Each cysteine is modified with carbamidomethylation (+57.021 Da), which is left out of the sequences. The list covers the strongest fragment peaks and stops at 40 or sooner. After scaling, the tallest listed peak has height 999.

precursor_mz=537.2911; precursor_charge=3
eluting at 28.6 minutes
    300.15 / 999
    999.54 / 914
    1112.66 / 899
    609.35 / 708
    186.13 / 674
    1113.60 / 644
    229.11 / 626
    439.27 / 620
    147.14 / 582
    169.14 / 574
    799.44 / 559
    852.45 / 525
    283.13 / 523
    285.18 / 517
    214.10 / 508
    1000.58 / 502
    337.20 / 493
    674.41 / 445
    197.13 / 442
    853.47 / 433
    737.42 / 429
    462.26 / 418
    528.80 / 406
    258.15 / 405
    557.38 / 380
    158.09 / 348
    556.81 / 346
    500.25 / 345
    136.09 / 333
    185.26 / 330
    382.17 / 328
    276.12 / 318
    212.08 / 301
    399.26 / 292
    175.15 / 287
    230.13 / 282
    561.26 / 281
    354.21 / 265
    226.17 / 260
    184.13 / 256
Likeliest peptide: VNNAVLFDKAVYEK (confident)
Modified residues: none | Elemental formula: C74H116N18O22 | Mass error: +0.2 ppm | Explained intensity: 58% | Protein: 40S ribosomal protein S25 (CHLRE_08g382500v5, A8IZ36) | Location: 36-49 | Organism: Chlamydomonas reinhardtii | Neutral mass: 1608.851 Da | Stretches of unproven order: V1-N2, N3-A4, A10-V11
Ions assigned: 136.09 (imm. Y), 147.14 (y1+), 186.13 (a2+), 197.13 (b2-NH3+), 214.10 (b2+), 276.12 (y2+), 285.18 (y7+++), 300.15 (a3+), 382.17 (b4-NH3+), 399.26 (b4+), 439.27 (y3+), 500.25 (y8++), 556.81 (y9++), 609.35 (y5+), 737.42 (y6+), 852.45 (y7+), 999.54 (y8+), 1000.58 (y8+ iso1), 1112.66 (y9+), 1113.60 (y9+ iso1)

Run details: The sample was taken from Chlamydomonas reinhardtii. Recorded for this sample: material: cells; genotype: expressing Venus-3xFLAG-tagged chloroplast protein; treatment: anti-FLAG affinity purification; medium: TP medium, air bubbling, 150 umol photons m-2 s-1 light; extract: FLAG pull-down eluate, in-gel tryptic digest. Peptides were generated by digestion with trypsin. The experiment used Orbitrap Fusion Lumos as its mass spectrometer. Fragment masses are of low resolution, good to about 0.5 m/z.